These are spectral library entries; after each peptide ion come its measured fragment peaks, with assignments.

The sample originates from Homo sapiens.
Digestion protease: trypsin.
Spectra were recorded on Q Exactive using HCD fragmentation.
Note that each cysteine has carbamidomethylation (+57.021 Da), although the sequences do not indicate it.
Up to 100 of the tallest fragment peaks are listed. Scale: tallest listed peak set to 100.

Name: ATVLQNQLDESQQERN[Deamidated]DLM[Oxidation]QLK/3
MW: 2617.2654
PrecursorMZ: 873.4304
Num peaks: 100
181.061 4
185.165 11
197.129 4
201.124 7
209.129 7
212.103 5
213.160 9
214.156 5
225.099 5
225.124 6
226.083 13
226.156 6
242.150 23
243.109 20
245.078 4
254.150 100 b3-18
260.197 13 y2
272.161 28 b3
276.102 6
314.208 2 internal TVL
337.114 6
339.166 5
341.219 4 internal VLQ
353.156 2
354.142 15
356.194 11 internal LQN
357.251 6 a4
370.246 7 y3-18
371.169 6 internal QNQ
371.227 8 y3-17
385.245 11 b4
388.257 8 y3
449.758 3
467.227 4
471.293 5 y4-64
484.255 2 internal LQNQ
535.291 5 y4
581.271 4
582.259 2
584.378 11 y5-64
648.380 10 y5
699.406 12 y6-64
718.346 2
721.864 5 y12-64^2+
722.369 6 y12-64^2+ M+1
739.678 4
753.864 7 y12^2+
763.401 15 y6
786.384 8 y13-64^2+
809.884 4 y13-17^2+
814.428 5 y7-64
818.391 8 y13^2+
843.900 6 y14-64^2+
844.406 8 y14-64^2+ M+1
859.379 4
875.895 12 y14^2+
876.399 16 y14^2+ M+1
878.424 6 y7
900.441 9 y15-64^2+
923.432 2 y15-18^2+
932.438 11 y15^2+
932.941 17 y15^2+ M+1
955.963 5
964.467 4 y16-64^2+
987.956 4 y16-17^2+
988.413 8
996.464 5 y16^2+
1004.474 4
1012.986 2
1021.496 17 y17-64^2+
1022.486 8
1034.539 4 y8
1044.980 4 y17-17^2+
1053.496 14 y17^2+
1068.507 4
1076.515 5
1077.010 13
1086.024 6
1101.476 7
1103.429 5
1109.018 14 y18-17^2+
1117.518 4 y18^2+
1142.567 7
1156.530 2
1165.546 4 y19-17^2+
1174.566 7
1216.507 5
1228.561 4
1229.548 4
1344.593 5
1442.727 5 y12-64
1454.646 3
1458.602 6
1506.738 4 y12
1540.683 4
1569.626 2
1571.724 5
1635.775 4 y13
1686.802 4 y14-64
1751.796 4
Confidence: confident, 98%

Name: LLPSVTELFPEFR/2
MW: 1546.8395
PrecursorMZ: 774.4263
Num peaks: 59
110.072 3
112.529 2
116.071 2
120.081 11 imm F
129.102 1
133.061 2
136.076 3
147.113 2
157.098 29 internal PS-28
158.092 2 y1-17
159.113 4
167.082 53 internal PS-18
167.095 3
169.134 2
173.129 5 internal VT-28
175.120 19 y1
185.092 56 internal PS
185.108 3
190.098 2
197.129 2
199.108 3 internal PE-28
199.181 35 a2
201.124 4 internal VT
213.088 3 internal TE-18
217.136 2
227.104 10 internal PE
227.176 12 b2
231.099 13 internal TE
238.157 3
256.165 4
266.151 46 internal PSV-18
268.130 2
270.147 4 internal SVT-18
284.161 17 internal PSV
288.157 3 internal SVT
305.162 10 y2-17
312.156 3
322.188 46 y2
344.183 11 internal TEL
355.066 3
367.198 12
385.210 9 internal PSVT
450.068 3
450.140 5
478.232 4
496.242 13
514.252 10 internal PSVTE
531.255 22 y4-17
548.283 60 y4
609.327 3
695.351 52 y5
808.434 54 y6
937.479 41 y7
1038.527 100 y8
1137.599 29 y9
1206.631 4 y10-18
1224.629 29 y10
1234.618 4
1321.678 31 y11
Confidence: confident, 99%